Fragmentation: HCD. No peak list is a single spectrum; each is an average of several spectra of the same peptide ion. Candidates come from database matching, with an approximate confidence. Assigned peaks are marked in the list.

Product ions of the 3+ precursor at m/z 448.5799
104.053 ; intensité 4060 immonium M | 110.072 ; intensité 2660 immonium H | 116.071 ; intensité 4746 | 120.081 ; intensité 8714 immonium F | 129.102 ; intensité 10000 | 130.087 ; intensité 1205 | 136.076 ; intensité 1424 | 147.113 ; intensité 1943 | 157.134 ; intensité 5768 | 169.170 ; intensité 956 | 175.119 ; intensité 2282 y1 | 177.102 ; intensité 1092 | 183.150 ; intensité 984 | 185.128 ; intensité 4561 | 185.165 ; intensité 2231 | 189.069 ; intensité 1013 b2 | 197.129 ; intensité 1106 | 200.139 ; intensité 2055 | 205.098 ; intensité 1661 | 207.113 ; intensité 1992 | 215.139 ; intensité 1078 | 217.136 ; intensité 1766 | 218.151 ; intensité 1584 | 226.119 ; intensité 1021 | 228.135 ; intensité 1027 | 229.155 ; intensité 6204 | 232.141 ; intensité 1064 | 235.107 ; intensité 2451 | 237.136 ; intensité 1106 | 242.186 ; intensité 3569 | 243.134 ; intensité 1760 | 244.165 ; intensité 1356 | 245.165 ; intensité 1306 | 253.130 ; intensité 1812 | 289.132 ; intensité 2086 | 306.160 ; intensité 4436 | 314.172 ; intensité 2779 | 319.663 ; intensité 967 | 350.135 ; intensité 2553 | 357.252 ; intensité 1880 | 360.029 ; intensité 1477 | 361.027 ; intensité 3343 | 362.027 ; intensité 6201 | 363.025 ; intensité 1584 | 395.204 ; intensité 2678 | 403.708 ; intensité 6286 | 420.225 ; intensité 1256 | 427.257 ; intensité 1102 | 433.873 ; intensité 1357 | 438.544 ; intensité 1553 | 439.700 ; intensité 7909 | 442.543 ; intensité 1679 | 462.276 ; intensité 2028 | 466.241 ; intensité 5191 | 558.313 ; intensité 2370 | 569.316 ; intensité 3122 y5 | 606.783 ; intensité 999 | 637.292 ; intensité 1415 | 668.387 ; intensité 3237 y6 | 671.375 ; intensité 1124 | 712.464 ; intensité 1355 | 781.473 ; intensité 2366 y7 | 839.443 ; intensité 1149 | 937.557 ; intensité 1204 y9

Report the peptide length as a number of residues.
Residue count: 13.

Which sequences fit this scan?
MGFAGVLVSHGLR (confidence 99%)

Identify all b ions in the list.
b2.

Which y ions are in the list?
y1, y5, y6, y7 and y9.

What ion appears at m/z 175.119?
That's y1 at m/z 175.119, in other words the last residue (R), charge 1+.